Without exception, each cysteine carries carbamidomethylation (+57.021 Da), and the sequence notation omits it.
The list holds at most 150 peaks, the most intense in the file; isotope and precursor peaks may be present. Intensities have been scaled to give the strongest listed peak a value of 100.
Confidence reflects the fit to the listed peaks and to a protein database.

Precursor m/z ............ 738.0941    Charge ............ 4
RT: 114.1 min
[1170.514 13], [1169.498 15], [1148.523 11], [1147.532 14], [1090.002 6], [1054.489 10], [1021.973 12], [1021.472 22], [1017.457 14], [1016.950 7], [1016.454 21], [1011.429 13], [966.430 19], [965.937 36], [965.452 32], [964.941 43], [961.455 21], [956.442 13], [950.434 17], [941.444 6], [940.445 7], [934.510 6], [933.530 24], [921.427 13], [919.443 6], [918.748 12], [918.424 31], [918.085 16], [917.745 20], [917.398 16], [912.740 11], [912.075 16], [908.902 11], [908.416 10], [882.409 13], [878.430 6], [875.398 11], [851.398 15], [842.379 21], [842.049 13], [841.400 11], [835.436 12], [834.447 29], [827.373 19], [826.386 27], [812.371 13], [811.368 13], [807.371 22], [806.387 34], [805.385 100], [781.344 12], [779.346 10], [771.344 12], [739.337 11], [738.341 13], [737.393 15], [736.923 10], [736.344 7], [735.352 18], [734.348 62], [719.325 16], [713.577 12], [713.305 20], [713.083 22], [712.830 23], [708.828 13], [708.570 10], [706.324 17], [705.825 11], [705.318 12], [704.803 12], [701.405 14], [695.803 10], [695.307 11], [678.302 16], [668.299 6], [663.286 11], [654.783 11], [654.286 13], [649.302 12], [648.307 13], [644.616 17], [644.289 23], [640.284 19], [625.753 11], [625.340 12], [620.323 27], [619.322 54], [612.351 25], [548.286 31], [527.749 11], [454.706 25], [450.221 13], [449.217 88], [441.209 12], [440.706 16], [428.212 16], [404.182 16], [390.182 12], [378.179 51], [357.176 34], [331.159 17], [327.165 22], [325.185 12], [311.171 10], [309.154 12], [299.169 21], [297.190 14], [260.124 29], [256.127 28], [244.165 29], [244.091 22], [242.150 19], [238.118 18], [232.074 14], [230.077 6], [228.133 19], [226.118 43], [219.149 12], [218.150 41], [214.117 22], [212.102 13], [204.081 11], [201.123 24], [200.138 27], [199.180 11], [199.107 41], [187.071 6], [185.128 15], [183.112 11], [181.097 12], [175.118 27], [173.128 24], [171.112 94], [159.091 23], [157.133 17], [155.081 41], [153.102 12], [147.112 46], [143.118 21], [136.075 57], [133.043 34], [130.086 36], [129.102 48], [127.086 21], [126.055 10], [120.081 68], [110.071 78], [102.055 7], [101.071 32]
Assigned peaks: no ion series assigned
Potential peptides: not identified
Observed mass: 2948.347 Da

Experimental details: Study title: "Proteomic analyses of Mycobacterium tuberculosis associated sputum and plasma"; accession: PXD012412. Organisms in this study: Mycobacterium tuberculosis and Homo sapiens. Recorded for this sample: extract: FASP tryptic digest. The protease here was trypsin. These are HCD spectra acquired on Q Exactive.